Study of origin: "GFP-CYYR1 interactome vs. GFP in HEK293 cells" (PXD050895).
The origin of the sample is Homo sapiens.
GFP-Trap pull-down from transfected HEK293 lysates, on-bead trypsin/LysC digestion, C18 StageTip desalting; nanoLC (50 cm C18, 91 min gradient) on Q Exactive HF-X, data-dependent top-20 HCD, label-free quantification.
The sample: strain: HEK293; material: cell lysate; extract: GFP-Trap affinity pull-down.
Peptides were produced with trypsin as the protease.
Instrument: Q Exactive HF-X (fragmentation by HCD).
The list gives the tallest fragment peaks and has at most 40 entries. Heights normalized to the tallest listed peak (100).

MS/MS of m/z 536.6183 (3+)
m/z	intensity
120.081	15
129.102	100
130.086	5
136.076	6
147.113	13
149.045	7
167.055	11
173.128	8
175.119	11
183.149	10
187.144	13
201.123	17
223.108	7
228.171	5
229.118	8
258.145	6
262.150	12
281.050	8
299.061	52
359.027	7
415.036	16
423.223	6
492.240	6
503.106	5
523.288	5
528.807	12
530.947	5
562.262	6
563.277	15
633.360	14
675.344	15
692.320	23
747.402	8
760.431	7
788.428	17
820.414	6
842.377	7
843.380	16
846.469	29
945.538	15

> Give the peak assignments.
imm(F) 120.081
y(1) 175.119
y(2) 262.150
y(4) 492.240
b(8)^2 523.288
b(4) 562.262
y(5) 563.277
b(5) 675.344
y(6) 692.320
a(6) 760.431
b(6) 788.428
y(7) 820.414

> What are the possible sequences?
EREFLLKEATESR (confident, 99%)
Probable second peptide in the scan: KVVNPLFEK, 2+, precursor 537.32. Ions: y(1) 147.113, b(2) 228.171, y(3) 423.223, y(5) 633.360, y(6) 747.402, y(7) 846.469, y(8) 945.538